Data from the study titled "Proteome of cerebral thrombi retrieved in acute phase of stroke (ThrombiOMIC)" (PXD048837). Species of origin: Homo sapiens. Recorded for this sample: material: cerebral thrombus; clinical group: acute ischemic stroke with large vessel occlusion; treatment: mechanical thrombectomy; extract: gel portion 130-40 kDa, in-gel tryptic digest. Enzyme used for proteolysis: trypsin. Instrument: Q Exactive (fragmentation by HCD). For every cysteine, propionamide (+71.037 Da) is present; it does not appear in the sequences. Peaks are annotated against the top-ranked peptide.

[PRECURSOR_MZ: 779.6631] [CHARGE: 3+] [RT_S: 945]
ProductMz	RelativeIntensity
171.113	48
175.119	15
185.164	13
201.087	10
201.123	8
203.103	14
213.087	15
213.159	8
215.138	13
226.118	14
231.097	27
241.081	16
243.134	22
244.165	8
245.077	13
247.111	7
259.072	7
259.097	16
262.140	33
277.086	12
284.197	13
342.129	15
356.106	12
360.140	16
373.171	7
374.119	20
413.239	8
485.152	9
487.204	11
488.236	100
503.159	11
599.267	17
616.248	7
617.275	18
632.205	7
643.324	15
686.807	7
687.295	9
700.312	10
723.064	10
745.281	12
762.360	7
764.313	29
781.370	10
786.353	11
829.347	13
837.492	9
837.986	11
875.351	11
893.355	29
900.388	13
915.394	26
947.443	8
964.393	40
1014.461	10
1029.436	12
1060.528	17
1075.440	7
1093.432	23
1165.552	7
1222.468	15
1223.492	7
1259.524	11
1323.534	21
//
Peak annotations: 262.140 y2 +DK | 488.236 y4 +PE | 617.275 y5 +E | 764.313 y6 +M(+15.99) | 893.355 y7 +E | 964.393 y8 +A | 1093.432 y9 +E | 1222.468 y10 +E | 1323.534 y11 +T | 171.113 b2 +AV | 284.197 b3 +L | 413.239 b4 +E | 786.353 b7 +EDE | 915.394 b8 +E | 1014.461 b9 +V | 373.171 y3-H2O | 599.267 y5-H2O | 700.312 y6-CH4SO | 875.351 y7-H2O | 900.388 y8-CH4SO | 1029.436 y9-CH4SO | 1259.524 y11-CH4SO | 185.164 internal-VL-CO | 201.087 internal-EA | 201.123 internal-VT | 203.103 internal-TE-CO | 213.087 internal-TE-H2O | 213.159 internal-VL | 215.138 internal-LE-CO | 231.097 internal-TE | 243.134 internal-LE | 245.077 internal-ED | 277.086 internal-EM(+15.99) | 342.129 internal-PED | 356.106 internal-EED-H2O | 360.140 internal-TEE | 374.119 internal-EED | 487.204 internal-LEED | 503.159 internal-EEDE
Sequence: AVLEEDEEVTEEAEM(+15.99)EPEDK
Match probability: 0.99
Modifications: oxidation on M15 | Elemental formula: C95H149N21O45S | Monoisotopic mass: 2335.9737 Da | Precursor mass error: -2.7 ppm | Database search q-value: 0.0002 | Residues the ladder does not order: A1-V2, E5-E7, P17-E18, D19-K20